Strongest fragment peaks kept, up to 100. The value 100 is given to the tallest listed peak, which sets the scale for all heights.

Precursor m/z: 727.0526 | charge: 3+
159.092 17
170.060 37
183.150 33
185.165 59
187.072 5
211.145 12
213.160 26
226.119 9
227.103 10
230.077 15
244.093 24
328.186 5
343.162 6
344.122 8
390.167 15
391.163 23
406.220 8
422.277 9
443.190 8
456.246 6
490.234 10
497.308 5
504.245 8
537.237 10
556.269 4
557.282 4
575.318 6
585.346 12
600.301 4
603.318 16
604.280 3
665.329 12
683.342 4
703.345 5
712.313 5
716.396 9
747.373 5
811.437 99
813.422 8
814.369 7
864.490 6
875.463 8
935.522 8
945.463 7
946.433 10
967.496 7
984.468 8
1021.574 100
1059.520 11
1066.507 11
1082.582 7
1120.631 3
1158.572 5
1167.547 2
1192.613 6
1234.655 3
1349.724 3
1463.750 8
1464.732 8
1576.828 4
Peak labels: int PI-CO 183.15; a(2) 185.17; int PI 211.15; b(2) 213.16; int PE 227.10; int ND 230.08; int DQ 244.09; b(3) 328.19; int VDQ 343.16; int NDN 344.12; int PEY 390.17; int DQF 391.16; y(6) 2+ 406.22; y(3) 422.28; int NDNV 443.19; b(4) 456.25; int VDQF 490.23; int DQFI 504.25; int PEYF 537.24; a(5) 575.32; y(4) 585.35; int PIPEY 600.30; b(5) 603.32; int PEYFK 665.33; b(6) 716.40; int PIPEYF 747.37; y(6) 811.44; b(7)-NH3 813.42; b(8) 945.46; y(8) 1021.57; b(9) 1059.52; y(9) 1120.63; b(10) 1158.57; y(11) 1349.72; y(12) 1463.75; y(13) 1576.83
ID: IVDQFINDNVPIPEYFKK [0.99]
Modified residues: none; Formula: C103H155N23O29; Calculated mass: 2178.1361 Da; Intensity explained: 76%; Bonds covered: 12 of 17; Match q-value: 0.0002; Neutral mass: 2178.136 Da; Residues whose order the peaks leave open: I1-V2, P11-I12, P13-E14, F16-K18

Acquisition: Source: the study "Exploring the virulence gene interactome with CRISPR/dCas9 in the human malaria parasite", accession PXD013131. Sample organism: Plasmodium falciparum 3D7. Digestion protease: trypsin. Instrument used: Q Exactive HF-X. Fragmentation used: HCD.